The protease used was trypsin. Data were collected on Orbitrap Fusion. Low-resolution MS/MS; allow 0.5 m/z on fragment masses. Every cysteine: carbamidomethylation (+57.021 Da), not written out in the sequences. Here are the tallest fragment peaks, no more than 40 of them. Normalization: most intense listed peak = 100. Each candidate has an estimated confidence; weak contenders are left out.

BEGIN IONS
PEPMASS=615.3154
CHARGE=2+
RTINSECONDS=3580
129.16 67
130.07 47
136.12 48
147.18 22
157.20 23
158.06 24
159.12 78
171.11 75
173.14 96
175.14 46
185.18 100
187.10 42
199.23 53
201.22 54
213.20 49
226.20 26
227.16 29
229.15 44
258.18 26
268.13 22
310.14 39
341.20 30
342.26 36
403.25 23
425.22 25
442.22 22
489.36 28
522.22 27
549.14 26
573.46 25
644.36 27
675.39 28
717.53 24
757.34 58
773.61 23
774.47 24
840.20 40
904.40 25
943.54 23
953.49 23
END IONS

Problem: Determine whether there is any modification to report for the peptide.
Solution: Yes: oxidation on M4.

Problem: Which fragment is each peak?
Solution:
y1-H2O	129.16
immonium Y	136.12
y1	147.18
a2	185.18
b2	213.20
y2	310.14
y3	425.22
y7	757.34
y8	904.40

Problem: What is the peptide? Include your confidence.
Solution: LVIM[Oxidation]GGAFDYK
Estimated confidence: 0.99